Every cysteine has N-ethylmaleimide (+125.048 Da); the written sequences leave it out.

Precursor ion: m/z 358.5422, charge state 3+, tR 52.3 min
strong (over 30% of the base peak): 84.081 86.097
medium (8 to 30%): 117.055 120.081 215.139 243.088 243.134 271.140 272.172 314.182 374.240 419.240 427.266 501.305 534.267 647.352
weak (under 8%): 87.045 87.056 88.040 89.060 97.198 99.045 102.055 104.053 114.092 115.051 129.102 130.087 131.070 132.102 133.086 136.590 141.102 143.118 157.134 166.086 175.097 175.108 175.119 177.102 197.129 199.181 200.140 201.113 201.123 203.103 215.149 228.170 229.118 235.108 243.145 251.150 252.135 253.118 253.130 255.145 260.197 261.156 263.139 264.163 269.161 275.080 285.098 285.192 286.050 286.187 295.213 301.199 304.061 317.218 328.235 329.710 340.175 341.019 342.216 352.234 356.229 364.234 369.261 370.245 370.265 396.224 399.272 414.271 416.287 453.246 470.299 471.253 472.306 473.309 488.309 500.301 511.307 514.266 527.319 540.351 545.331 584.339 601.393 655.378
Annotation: 86.097: imm. L/I, 88.040: imm. D, 120.081: imm. F, 136.590: y2(2+), 175.119: y1, 201.123: internal-LD-CO, 215.149: a1, 229.118: internal-LD, 255.145: y2-NH3, 272.172: y2, 286.187: a2, 314.182: b2, 399.272: a3, 419.240: y3, 427.266: b3, 534.267: y4, 540.351: b4, 647.352: y5, 655.378: b5
Top candidate: K(gg)AILDFPR
Match confidence: 99%
Runners-up: -
PTMs: a diglycine remnant of ubiquitin on K1
Elemental formula: C49H80N14O13
Calculated mass: 1072.6029 Da
Precursor error: +1.7 ppm
Share of listed intensity explained: 43%
Cleavages seen: 6 of 7
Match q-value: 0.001
Taxon: Caenorhabditis elegans
Specificity: one end was not made by the enzyme

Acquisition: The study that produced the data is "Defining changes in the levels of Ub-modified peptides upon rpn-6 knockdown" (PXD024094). The material is from Caenorhabditis elegans. Experimental condition: material: whole worms; genotype: wild type; time: day 5 of adulthood; extract: diGly (K-ε-GG) peptide enrichment; treatment: rpn-6 RNAi. Digest: trypsin. Mass spectrometer Q Exactive HF, fragmentation HCD.